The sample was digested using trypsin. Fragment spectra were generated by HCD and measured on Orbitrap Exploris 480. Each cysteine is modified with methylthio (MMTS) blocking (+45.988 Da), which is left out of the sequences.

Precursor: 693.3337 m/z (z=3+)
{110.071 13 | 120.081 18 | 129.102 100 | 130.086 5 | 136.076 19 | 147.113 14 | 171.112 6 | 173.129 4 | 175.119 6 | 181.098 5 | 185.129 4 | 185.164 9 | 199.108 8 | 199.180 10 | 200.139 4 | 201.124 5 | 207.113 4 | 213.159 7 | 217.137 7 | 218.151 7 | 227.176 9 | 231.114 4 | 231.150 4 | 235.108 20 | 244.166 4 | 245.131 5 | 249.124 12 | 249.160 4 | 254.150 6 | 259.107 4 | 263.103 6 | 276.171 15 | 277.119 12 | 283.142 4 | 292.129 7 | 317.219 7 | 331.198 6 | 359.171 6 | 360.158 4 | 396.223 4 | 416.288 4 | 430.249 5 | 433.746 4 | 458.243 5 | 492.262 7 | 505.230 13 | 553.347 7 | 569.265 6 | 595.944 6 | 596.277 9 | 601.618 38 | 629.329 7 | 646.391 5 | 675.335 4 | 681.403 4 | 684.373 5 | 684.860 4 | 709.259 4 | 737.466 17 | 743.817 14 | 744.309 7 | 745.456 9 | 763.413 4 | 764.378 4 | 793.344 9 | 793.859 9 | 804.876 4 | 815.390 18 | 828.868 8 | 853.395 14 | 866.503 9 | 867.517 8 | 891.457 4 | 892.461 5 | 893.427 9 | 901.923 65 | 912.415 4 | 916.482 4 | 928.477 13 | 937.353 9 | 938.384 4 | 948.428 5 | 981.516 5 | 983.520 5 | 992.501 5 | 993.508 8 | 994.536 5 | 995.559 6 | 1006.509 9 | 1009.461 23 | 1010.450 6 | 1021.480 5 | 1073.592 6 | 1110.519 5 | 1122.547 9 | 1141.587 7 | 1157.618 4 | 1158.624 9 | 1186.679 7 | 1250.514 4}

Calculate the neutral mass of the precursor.
Computed: 2076.979 Da. Method: (m/z − 1.00728) × 3.

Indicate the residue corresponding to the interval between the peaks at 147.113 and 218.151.
With a residue mass of 71.037, alanine (A) matches the gap of 71.038.

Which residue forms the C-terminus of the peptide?
Lysine, K.

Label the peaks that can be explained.
m/z 147.113: y1
m/z 218.151: y2
m/z 317.219: y3
m/z 416.288: y4
m/z 553.347: y5
m/z 681.403: y6
m/z 433.746: y8²⁺
m/z 981.516: y9
m/z 804.876: y14²⁺
m/z 853.395: y15²⁺
m/z 569.265: y15³⁺
m/z 901.923: y16²⁺
m/z 601.618: y16³⁺
m/z 276.171: b2
m/z 129.102: y1-H2O
m/z 130.086: y1-NH3
m/z 200.139: y2-H2O
m/z 201.124: y2-NH3
m/z 110.071: H immonium
m/z 120.081: F immonium

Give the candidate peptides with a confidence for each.
FKPPMCFSLDNAQHVVAK
Estimated probability: 90%